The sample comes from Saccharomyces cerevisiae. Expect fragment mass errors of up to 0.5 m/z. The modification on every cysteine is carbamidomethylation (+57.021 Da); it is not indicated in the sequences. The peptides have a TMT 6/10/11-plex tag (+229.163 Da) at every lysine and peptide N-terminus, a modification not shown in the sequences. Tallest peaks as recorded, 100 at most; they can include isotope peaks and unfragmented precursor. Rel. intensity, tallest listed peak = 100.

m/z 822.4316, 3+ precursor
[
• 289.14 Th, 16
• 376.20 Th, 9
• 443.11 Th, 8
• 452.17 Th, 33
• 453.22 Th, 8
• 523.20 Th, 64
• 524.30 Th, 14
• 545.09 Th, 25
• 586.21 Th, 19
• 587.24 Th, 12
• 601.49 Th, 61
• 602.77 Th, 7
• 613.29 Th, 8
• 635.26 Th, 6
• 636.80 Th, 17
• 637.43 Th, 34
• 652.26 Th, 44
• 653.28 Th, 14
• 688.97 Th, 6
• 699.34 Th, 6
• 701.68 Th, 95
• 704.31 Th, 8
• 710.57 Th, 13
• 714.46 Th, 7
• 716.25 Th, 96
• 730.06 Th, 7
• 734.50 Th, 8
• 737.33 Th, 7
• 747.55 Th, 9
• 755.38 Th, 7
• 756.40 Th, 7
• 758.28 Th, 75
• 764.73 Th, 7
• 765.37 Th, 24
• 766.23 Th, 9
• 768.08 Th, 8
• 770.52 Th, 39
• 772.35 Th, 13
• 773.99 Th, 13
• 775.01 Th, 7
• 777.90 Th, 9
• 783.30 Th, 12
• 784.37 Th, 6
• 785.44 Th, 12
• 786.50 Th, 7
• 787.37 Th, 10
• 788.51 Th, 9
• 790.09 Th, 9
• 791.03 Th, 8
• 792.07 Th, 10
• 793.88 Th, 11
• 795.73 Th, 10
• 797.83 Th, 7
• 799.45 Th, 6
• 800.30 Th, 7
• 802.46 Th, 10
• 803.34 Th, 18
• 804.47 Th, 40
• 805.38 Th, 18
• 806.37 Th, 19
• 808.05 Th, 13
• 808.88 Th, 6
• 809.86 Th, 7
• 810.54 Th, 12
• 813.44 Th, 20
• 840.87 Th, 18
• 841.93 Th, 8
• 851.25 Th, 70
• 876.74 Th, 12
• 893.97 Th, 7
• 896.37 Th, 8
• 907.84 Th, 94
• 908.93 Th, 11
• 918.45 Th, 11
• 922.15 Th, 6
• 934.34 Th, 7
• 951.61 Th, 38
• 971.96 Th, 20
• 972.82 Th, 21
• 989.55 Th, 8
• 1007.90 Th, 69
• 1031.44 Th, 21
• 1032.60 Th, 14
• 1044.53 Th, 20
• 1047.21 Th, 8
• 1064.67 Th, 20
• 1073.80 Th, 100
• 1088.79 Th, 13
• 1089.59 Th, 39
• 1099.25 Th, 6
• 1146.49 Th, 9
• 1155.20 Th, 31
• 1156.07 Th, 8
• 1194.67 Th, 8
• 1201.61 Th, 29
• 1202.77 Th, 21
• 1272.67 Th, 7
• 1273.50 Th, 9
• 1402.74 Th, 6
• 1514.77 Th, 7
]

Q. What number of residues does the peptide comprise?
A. Residue count: 20.

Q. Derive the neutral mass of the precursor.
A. 2464.273 Da, the result of (m/z minus 1.00728) times 3.

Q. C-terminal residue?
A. It is arginine (R).

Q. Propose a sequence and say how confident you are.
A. LM(ox)EALDLGIAEIEGLEAYNR (almost certain)

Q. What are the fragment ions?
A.
y2	289.14
y3	452.17
y3 13C	453.22
y4	523.20
y4 13C	524.30
b9(2+)	601.49
y5-NH3	635.26
b10(2+)	636.80
y5	652.26
y5 13C	653.28
b11(2+)	701.68
b12(2+)	758.28
y6	765.37
y6 13C	766.23
b5-H2O	785.44
b5-H2O 13C	786.50
b5	803.34
b13-H2O(2+)	813.44
b14(2+)	851.25
b15(2+)	907.84
b6	918.45
y8-NH3	934.34
b16(2+)	971.96
b17(2+)	1007.90
b7	1031.44
b7 13C	1032.60
b19(2+)	1146.49
b9	1201.61
b9 13C	1202.77
b10	1272.67
b12	1514.77

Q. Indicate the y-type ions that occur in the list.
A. y2, y3, y4, y5 and y6.

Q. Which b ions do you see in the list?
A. b5, b6, b7, b9, b10, b11, b12, b14, b15, b16, b17 and b19.